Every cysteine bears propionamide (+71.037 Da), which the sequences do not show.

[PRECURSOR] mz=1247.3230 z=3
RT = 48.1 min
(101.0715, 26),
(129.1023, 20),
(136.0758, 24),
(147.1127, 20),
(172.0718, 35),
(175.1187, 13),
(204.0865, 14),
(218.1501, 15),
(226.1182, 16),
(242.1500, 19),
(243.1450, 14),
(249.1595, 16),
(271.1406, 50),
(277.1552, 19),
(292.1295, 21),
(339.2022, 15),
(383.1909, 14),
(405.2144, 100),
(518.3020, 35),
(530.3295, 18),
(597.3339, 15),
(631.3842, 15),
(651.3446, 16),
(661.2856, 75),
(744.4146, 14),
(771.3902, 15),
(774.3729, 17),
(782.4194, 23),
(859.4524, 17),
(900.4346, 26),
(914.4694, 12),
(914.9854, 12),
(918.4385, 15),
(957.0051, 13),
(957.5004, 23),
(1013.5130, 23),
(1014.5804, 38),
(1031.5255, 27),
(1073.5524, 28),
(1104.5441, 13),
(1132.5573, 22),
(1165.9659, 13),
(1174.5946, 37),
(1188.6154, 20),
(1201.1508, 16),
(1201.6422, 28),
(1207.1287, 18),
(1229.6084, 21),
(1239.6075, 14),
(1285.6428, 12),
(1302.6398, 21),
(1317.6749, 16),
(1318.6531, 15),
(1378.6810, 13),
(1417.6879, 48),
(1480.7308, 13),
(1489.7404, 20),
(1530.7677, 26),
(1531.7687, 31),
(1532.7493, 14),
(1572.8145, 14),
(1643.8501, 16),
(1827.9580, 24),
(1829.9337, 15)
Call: GNVVNLALGFSHPIDHQLPAGITAECPSQTEIVLK
Assignment confidence: very likely, 90%
PTMs: only the fixed ones | Theoretical neutral mass: 3738.9403 Da | Precursor error: +1.8 ppm | Explained intensity: 37% | Cleavages seen: 9 of 34 | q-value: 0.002 | Residues the ladder does not order: G1-N2, V4-L6, A7-L18, P19-I22, T23-A24, P27-L34
Labelled peaks: Q immonium (101.0715) | y1-H2O (129.1023) | y1 (147.1127) | b2 (172.0718) | internal PAG (226.1182) | internal ALG (242.1500) | a3 (243.1450) | b3 (271.1406) | internal GFS (292.1295) | internal QLP (339.2022) | internal LGFS (405.2144) | b6 (597.3339) | b7-NH3 (651.3446) | y17++ (914.4694) | b18++ (957.0051) | b18++ isotope (957.5004) | y9 (1014.5804) | y10 (1188.6154) | y11 (1317.6749) | y13 (1489.7404) | y17 (1827.9580)

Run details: Enzyme used for proteolysis: trypsin. Instrument: Q Exactive.